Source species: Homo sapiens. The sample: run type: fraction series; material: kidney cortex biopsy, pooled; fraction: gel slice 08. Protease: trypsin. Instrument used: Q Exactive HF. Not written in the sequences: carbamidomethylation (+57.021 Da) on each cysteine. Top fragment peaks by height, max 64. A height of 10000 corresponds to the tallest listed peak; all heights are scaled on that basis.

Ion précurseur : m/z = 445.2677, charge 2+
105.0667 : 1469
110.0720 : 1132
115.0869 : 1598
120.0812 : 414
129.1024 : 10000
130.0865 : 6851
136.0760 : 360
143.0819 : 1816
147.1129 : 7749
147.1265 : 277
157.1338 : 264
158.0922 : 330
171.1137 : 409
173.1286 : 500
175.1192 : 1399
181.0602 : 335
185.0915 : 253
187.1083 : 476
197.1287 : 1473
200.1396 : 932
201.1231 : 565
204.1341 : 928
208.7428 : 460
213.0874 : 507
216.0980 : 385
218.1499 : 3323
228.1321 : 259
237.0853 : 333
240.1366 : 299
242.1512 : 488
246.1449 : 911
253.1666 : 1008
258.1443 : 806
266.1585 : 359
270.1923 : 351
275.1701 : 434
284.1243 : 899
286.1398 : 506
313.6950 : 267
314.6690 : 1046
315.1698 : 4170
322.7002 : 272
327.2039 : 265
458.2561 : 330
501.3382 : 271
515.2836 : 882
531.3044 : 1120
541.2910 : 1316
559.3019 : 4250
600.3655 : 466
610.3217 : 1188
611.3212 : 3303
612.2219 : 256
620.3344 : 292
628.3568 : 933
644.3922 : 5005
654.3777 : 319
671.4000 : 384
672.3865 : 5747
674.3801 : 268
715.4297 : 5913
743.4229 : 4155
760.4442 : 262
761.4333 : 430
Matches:
  LRGMTLAK	98%
Modified residues: none; Chemical formula: C38H72N12O10S; Mass error: -0.7 ppm; Explained intensity: 63%; Bonds covered: 5 of 7; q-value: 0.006; Species: Homo sapiens; Precursor neutral mass: 888.521 Da
Fragment assignments: [(129.1024, "y1-H2O"), (130.0865, "y1-NH3"), (147.1129, "y1"), (200.1396, "y2-H2O"), (201.1231, "y2-NH3"), (218.1499, "y2"), (253.1666, "b2-NH3"), (270.1923, "b2"), (458.2561, "b4"), (531.3044, "a5"), (541.2910, "b5-H2O"), (559.3019, "b5"), (644.3922, "a6"), (654.3777, "b6-H2O"), (672.3865, "b6"), (715.4297, "a7"), (743.4229, "b7")]